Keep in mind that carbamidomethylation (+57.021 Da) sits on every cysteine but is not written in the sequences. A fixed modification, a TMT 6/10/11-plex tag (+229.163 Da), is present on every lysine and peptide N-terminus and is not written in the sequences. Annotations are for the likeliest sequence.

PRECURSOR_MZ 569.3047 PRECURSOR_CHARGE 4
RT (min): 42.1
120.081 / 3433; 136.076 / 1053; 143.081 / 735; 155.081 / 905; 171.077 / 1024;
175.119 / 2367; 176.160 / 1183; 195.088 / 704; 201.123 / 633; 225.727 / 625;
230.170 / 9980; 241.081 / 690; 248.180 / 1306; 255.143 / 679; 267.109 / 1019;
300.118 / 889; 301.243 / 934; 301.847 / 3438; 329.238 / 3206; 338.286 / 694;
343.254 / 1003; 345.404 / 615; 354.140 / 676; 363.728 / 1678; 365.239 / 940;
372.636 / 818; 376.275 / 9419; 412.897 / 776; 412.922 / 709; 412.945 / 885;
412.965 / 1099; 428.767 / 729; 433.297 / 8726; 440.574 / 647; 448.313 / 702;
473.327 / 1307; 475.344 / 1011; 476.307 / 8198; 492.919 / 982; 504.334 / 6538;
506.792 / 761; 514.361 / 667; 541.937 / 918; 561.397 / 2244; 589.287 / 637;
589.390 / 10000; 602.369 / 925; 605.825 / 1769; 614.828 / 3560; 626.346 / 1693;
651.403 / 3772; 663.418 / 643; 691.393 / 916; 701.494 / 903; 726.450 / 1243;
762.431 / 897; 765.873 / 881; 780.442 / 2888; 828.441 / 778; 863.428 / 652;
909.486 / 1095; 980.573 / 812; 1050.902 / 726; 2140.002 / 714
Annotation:
376.275,y1
433.297,y2
504.334,y3
651.403,y4
780.442,y5
909.486,y6
329.238,b1
476.307,b2
589.390,b3
726.450,b4
363.728,b4^2
506.792,b8^2
614.828,b10^2
541.937,b13^3
762.431,y5-H2O
765.873,y13-H2O^2
605.825,b10-H2O^2
301.243,a1
448.313,a2
561.397,a3
195.088,internal HG
267.109,internal HE
354.140,internal TDH
120.081,F immonium
230.170,whole tag
Assignment: VFIHGTGATDHEEFAGK [confident]
Elemental formula: C97[13C]8H158N24[15N]2O30
Calculated mass: 2273.1846 Da
Share of listed intensity explained: 69%
Protein match: Hemocyanin type 1 (A0A7R6RYX0)

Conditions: The sample was obtained from Haliotis discus hannai. Conditions of this sample: run type: fraction series; material: cerebral ganglion; time of day: 00:00 (group D) and 12:00 (group L) mixed in TMT set. The sample was digested using trypsin. Acquired on LTQ FT with HCD.